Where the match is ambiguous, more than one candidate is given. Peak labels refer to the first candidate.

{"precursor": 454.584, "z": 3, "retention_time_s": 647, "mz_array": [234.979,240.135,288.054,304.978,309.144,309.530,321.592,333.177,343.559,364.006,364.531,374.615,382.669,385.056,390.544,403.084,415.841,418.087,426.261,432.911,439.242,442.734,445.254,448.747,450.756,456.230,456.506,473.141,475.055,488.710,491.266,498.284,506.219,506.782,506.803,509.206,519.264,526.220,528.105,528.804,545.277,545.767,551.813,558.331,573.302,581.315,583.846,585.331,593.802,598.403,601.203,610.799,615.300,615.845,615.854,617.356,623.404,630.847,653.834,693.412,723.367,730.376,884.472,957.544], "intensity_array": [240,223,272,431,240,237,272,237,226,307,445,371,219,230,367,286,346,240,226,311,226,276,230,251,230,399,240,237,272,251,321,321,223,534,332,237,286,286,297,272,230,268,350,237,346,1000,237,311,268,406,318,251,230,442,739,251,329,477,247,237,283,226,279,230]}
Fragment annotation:
382.669 y6(2+)
581.315 y9(2+)
630.847 y10(2+)
598.403 b5
Best hit: TVIRKWNGEKM
How sure: 90%
Monoisotopic mass: 1360.7285 Da | Explained intensity: 11% | Bonds covered: 3 of 10 | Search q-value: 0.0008 | Precursor neutral mass: 1360.730 Da | Order taken from the database: I3-K5, W6-M11

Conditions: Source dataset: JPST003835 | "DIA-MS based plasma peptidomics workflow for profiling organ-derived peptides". The biological source of the sample is Mus musculus. The sample: material: pancreas; extract: endogenous peptide extract. Protease digestion: not performed. Analysis was carried out on timsTOF HT.